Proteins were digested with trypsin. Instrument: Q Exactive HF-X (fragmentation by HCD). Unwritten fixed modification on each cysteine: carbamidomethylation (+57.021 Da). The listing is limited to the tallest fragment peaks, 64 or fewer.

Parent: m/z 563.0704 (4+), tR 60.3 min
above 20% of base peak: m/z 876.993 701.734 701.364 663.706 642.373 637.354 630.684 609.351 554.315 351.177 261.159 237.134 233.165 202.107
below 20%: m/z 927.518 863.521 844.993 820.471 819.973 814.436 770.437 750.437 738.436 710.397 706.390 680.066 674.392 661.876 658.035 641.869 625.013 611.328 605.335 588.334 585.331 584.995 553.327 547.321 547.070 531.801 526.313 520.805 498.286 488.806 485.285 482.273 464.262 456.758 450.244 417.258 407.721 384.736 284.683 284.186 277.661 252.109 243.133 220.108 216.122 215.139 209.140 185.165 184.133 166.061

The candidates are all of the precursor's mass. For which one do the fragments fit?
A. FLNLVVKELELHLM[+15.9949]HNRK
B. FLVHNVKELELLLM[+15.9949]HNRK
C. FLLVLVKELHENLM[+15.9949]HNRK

Candidate B. Tally of matched b and y ions: 10 for A, 23 for B and 10 for C.

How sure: confident
Fragment matches: 209.14 is int(VH-28), 215.14 is int(EL-28), 233.17 is a2, 237.13 is int(VH), 243.13 is int(EL), 252.11 is int(HN), 261.16 is b2, 277.66 is y4(2+), 351.18 is y5(2+), 407.72 is y6(2+), 417.26 is y3, 450.24 is int(VHNV), 464.26 is y7(2+), 488.81 is y8-64(2+), 520.81 is y8(2+), 547.07 is precursor-64(4+), 547.32 is precursor-64(4+)+i, 553.33 is y9-64(2+), 554.32 is y4, 585.00 is y14(3+), 585.33 is y9(2+), 605.34 is b10(2+), 611.33 is b5, 630.68 is y15(3+), 637.35 is y5-64, 641.87 is y10(2+), 661.88 is b11(2+), 663.71 is y16(3+), 674.39 is y11-64(2+), 706.39 is y11(2+), 710.40 is b6, 738.44 is y12-64(2+), 750.44 is y6-64, 770.44 is y12(2+), 814.44 is y6, 819.97 is y13(2+), 820.47 is y13(2+)+i, 844.99 is y14-64(2+), 863.52 is y7-64, 876.99 is y14(2+), 927.52 is y7